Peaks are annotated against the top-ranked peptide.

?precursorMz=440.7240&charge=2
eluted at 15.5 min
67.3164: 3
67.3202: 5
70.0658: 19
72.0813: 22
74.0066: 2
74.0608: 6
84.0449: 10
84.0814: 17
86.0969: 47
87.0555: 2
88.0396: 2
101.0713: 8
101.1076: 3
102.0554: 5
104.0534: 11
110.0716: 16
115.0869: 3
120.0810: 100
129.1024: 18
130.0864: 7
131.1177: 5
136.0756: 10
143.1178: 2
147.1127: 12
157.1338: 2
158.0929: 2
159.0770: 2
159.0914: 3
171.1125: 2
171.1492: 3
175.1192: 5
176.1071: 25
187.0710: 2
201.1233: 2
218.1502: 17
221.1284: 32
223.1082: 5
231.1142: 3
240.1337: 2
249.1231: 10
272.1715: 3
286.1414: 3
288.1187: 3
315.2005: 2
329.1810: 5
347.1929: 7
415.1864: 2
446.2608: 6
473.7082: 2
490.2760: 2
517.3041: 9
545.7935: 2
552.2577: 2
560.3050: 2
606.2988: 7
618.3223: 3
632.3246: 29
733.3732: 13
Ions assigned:
immonium V: 72.0813
immonium T: 74.0608
immonium E-H2O: 84.0449
immonium K-NH3: 84.0814
immonium D: 88.0396
immonium K: 101.1076
immonium E: 102.0554
immonium F: 120.0810
y1-H2O: 129.1024
y1-NH3: 130.0864
internal AV-CO: 143.1178
y1: 147.1127
internal DA-CO: 159.0770
internal AV: 171.1125
internal DA: 187.0710
y2-NH3: 201.1233
y2: 218.1502
a2: 221.1284
b2-H2O: 231.1142
b2: 249.1231
internal DAV: 286.1414
internal TDA: 288.1187
y3-H2O: 329.1810
y3: 347.1929
y4: 446.2608
y6: 632.3246
y7: 733.3732
Proposed peptide: FTDAVEAK
Probability correct: 0.99
Modified residues: none
Error: -0.4 ppm
Bonds covered: 6 of 7
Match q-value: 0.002
Measured neutral mass: 879.433 Da
Stretches of unproven order: D3-A4

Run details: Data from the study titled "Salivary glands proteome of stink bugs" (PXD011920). The sample: material: salivary glands (mature females); extract: soluble protein, trypsin digest. The proteins had been digested by trypsin. MS used: Q Exactive Plus.